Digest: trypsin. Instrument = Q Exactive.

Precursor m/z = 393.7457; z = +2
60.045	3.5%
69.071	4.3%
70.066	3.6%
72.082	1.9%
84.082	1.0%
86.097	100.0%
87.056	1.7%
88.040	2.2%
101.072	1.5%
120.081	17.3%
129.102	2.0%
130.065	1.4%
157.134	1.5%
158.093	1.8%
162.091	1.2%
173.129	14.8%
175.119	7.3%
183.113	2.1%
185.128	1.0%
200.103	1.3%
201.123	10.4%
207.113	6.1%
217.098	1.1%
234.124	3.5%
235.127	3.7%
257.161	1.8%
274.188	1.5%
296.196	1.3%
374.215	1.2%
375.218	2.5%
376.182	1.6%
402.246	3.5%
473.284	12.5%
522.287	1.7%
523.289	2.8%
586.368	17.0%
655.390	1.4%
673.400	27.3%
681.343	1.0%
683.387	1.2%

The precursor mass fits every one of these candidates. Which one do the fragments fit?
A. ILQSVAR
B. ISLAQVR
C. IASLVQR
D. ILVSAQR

B, ISLAQVR. How many b and y ions does each candidate match? 2 for A, 7 for B, 4 for C and 3 for D.

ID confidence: near certain
Peak identities:
* 175.119 = y1
* 274.188 = y2
* 402.246 = y3
* 473.284 = y4
* 586.368 = y5
* 673.400 = y6
* 201.123 = b2
* 158.093 = y1-NH3
* 257.161 = y2-NH3
* 655.390 = y6-H2O
* 183.113 = b2-H2O
* 296.196 = b3-H2O
* 173.129 = a2
* 157.134 = LA-CO internal
* 185.128 = LA internal
* 200.103 = AQ internal
* 60.045 = imm(S)
* 72.082 = imm(V)
* 86.097 = imm(L/I)
* 101.072 = imm(Q)